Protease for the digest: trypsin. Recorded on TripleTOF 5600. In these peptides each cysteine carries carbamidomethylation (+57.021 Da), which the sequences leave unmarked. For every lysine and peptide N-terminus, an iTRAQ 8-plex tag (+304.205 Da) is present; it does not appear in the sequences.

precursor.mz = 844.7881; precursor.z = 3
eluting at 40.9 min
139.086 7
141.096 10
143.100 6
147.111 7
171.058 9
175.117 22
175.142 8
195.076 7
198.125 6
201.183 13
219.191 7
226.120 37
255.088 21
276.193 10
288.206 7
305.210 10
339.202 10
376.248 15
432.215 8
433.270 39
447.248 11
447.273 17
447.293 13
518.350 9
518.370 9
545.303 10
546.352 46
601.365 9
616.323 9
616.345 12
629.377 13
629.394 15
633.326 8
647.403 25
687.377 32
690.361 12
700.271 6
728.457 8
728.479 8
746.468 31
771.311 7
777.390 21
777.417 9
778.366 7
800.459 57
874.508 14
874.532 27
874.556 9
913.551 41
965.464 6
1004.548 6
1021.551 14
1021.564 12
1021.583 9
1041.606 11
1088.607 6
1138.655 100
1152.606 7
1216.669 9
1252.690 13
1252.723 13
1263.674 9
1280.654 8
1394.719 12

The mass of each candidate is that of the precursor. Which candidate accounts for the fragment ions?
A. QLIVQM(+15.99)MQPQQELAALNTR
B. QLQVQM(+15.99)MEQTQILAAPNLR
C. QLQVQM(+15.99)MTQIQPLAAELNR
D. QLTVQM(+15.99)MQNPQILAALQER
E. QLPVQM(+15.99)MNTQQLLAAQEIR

QLTVQM(+15.99)MQNPQILAALQER, labeled D.

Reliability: almost certain
Annotated peaks:
| m/z | ion |
|---|---|
| 175.117 | y1 |
| 198.125 | int PQ-28 |
| 226.120 | int PQ |
| 305.210 | tag ion |
| 339.202 | int PQI |
| 432.215 | y3 |
| 433.270 | b1 |
| 518.370 | a2 |
| 545.303 | y4 |
| 546.352 | b2 |
| 616.345 | y5 |
| 629.394 | b3-18 |
| 647.403 | b3 |
| 687.377 | y6 |
| 728.457 | b4-18 |
| 746.468 | b4 |
| 800.459 | y7 |
| 874.532 | b5 |
| 913.551 | y8 |
| 1004.548 | b6-17 |
| 1021.564 | b6 |
| 1041.606 | y9 |
| 1088.607 | b7-64 |
| 1138.655 | y10 |
| 1152.606 | b7 |
| 1216.669 | b8-64 |
| 1252.690 | y11 |
| 1280.654 | b8 |
| 1394.719 | b9 |